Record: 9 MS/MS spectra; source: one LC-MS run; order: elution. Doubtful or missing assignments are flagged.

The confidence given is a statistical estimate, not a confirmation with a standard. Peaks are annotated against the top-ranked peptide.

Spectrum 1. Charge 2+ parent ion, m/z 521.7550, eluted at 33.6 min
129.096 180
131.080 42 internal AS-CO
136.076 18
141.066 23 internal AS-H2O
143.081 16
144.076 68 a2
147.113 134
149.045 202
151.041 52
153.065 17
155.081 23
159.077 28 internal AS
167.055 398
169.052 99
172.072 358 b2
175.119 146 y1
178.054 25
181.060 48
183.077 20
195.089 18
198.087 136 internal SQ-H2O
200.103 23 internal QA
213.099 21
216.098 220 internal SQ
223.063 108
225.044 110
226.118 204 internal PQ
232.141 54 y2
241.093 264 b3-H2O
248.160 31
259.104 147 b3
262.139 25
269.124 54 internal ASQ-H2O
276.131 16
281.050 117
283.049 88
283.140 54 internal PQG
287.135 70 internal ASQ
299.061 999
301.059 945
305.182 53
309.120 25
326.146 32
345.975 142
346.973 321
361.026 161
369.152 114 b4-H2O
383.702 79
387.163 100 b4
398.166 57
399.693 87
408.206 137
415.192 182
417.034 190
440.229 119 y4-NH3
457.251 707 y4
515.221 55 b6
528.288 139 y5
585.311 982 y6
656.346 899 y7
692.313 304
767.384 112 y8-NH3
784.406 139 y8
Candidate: [+43.0058]-GASQAGAPQGR
Certainty: 0.90
Alternative assignments: n/a
Share of listed intensity explained: 49%
Neutral mass: 1041.495 Da
Residues the ladder does not order: G1-A2, P8-Q9

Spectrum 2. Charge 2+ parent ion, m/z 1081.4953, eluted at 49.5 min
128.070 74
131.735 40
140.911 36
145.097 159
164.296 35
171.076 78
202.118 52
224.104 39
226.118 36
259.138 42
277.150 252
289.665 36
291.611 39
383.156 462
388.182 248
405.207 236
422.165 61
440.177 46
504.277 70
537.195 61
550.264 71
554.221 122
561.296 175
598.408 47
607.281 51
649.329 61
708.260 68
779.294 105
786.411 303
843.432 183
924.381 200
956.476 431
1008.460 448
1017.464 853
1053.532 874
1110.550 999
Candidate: no peptide assigned
Neutral mass: 2160.976 Da

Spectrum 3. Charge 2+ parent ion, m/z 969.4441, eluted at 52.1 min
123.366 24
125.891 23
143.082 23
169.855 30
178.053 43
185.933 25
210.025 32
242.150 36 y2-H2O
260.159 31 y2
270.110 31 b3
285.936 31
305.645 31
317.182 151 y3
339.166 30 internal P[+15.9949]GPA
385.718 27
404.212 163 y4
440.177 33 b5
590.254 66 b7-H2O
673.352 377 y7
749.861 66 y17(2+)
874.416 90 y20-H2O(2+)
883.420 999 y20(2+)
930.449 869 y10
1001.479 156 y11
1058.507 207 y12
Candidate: DGPP[+15.9949]GPAGNTGAP[+15.9949]GSP[+15.9949]GVSGP[+15.9949]K
Certainty: 0.40
Alternative assignments: something else [0.60]
Neutral mass: 1936.874 Da

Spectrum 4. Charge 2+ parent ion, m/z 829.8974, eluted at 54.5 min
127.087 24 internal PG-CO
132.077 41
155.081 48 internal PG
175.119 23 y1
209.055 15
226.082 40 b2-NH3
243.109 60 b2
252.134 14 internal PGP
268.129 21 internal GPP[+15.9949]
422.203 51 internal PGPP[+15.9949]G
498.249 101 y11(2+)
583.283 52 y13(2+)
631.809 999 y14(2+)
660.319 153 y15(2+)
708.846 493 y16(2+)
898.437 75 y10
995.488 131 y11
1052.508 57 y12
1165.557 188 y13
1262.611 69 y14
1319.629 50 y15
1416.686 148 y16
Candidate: NQPGPP[+15.9949]GPP[+15.9949]GPP[+15.9949]GSAGAR
Certainty: 0.35
Alternative assignments: something else [0.65]
Neutral mass: 1657.780 Da

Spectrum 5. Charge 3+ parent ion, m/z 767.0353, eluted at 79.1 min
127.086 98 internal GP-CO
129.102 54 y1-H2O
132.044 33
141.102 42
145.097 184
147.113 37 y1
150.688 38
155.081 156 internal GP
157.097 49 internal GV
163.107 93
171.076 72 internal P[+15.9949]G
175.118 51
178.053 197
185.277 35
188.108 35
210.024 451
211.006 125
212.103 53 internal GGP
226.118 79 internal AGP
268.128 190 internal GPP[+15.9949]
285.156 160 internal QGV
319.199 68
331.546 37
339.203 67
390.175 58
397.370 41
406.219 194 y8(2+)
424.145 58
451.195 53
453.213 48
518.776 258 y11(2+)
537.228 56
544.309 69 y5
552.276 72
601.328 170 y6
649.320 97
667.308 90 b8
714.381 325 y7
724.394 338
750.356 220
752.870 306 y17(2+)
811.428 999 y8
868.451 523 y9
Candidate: GEGGPP[+15.9949]GVAGPP[+15.9949]GGSGPAGPP[+15.9949]GP[+15.9949]QGVK
Certainty: 0.35
Alternative assignments: something else [0.65]
Neutral mass: 2298.084 Da

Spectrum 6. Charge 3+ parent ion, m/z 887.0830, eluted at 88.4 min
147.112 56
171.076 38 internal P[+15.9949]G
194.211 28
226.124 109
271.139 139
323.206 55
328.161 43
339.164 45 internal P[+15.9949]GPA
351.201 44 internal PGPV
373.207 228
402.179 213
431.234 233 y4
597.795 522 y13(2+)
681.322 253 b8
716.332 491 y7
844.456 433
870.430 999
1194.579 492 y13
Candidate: GDP[+15.9949]GPAGLP[+15.9949]GSQGAP[+15.9949]GTPGPVGAP[+15.9949]GDAGQR
Certainty: 0.35
Alternative assignments: something else [0.65]
Neutral mass: 2658.227 Da

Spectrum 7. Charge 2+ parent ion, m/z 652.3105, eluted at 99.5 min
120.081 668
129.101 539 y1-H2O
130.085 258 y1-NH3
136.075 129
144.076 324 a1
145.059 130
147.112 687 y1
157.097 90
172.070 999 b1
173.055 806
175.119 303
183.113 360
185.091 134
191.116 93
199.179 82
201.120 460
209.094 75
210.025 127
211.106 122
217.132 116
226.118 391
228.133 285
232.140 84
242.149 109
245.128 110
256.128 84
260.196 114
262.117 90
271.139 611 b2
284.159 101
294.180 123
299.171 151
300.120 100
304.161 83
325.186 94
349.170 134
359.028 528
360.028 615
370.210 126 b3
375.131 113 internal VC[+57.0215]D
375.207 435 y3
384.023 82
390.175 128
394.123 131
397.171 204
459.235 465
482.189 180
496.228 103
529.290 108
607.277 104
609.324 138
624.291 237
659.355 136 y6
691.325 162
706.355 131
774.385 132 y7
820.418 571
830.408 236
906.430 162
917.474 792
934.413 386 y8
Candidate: [+43.0058]-QVVC[+57.0215]DLGNPMK
Certainty: 0.90
Alternative assignments: n/a
Share of listed intensity explained: 30%
Neutral mass: 1302.606 Da
Residues the ladder does not order: L6-N8, P9-M10

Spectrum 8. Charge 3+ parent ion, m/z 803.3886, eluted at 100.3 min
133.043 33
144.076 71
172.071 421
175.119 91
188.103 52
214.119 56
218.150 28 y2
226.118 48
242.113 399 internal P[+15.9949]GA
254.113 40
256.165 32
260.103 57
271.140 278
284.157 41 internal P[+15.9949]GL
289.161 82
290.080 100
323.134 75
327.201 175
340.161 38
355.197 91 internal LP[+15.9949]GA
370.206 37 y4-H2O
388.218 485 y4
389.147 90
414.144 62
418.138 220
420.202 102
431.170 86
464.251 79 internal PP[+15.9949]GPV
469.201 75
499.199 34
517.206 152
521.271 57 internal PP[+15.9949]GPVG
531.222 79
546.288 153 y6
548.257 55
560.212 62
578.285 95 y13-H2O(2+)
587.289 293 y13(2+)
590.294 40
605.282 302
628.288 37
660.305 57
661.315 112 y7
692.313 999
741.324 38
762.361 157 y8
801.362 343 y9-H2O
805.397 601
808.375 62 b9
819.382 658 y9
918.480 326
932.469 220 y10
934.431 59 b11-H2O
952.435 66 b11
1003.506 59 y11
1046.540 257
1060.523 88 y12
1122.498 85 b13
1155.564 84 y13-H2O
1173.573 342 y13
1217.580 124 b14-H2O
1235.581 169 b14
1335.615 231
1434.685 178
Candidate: GETGPP[+15.9949]GPVGSP[+15.9949]GLP[+15.9949]GAIGTDGTP[+15.9949]GAK
Certainty: 0.65
Alternative assignments: something else [0.35]
Neutral mass: 2407.144 Da

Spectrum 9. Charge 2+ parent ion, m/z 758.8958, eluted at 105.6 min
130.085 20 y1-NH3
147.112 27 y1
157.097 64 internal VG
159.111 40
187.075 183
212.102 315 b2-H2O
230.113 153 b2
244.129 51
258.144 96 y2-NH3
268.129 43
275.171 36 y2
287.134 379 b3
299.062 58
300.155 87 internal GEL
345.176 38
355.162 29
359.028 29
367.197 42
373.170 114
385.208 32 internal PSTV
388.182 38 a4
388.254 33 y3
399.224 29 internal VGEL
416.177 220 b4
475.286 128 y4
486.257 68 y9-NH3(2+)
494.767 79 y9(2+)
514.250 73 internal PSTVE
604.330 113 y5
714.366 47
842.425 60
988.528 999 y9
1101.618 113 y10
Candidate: [+43.0058]-SVGELPSTVESLQK
Certainty: 0.90
Alternative assignments: n/a
Share of listed intensity explained: 81%
Neutral mass: 1515.777 Da
Residues the ladder does not order: S1-V2, P6-V9

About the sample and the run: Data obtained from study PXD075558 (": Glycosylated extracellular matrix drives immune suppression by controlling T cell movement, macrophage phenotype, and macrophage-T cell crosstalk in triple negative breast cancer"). Organism of origin: Homo sapiens. Decellularized tissue solubilised in 8 M urea, reduced and alkylated, PNGase F, LysC and trypsin digestion, C18 desalting, label-free Q Exactive Plus with Ultimate 3000 LC. Protease used: trypsin.